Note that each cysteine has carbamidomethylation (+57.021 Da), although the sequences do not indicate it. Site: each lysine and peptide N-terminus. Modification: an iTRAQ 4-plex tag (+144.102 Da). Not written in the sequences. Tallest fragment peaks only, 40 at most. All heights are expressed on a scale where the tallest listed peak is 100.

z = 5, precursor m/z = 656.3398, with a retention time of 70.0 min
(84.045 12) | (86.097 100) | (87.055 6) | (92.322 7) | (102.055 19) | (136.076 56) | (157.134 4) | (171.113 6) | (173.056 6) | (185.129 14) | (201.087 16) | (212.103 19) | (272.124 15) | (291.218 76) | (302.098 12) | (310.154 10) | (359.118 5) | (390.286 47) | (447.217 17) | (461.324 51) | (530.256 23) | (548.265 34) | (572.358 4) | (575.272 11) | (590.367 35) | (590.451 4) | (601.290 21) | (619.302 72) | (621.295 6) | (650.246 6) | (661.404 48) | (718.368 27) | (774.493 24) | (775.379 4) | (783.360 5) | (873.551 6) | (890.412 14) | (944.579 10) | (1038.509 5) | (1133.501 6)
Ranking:
1) GMNTAVGDEGGYAPNLGSNAEALAVIAEAVK (confidence 99%)
Modified residues: only the fixed ones; Molecular formula: C135[13C]6H229N37[15N]2O48S; Explained intensity: 93%; Cleavages seen: 15 of 30; Neutral mass: 3276.663 Da
Fragment annotation: 84.05 (imm(E-H2O)), 86.10 (imm(L/I)), 87.06 (imm(N)), 102.06 (imm(E)), 136.08 (imm(Y)), 157.13 (internal AL-CO), 171.11 (internal AV), 173.06 (internal GD), 185.13 (internal AL), 201.09 (internal AE), 212.10 (internal PN), 272.12 (internal VGD), 291.22 (y1+), 302.10 (internal GDE), 390.29 (y2+), 447.22 (b3+), 461.32 (y3+), 530.26 (b4-H2O+), 548.27 (b4+), 572.36 (y4-H2O+), 590.37 (y4+), 601.29 (b5-H2O+), 619.30 (b5+), 661.40 (y5+), 718.37 (b6+), 774.49 (y6+), 775.38 (b7+), 873.55 (y7+), 890.41 (b8+), 944.58 (y8+), 1133.50 (b11+)

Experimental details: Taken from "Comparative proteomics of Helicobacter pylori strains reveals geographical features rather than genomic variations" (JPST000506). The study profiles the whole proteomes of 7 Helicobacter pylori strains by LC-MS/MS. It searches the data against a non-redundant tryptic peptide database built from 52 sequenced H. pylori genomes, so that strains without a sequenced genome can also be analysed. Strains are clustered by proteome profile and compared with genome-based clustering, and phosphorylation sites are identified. The protease here was trypsin.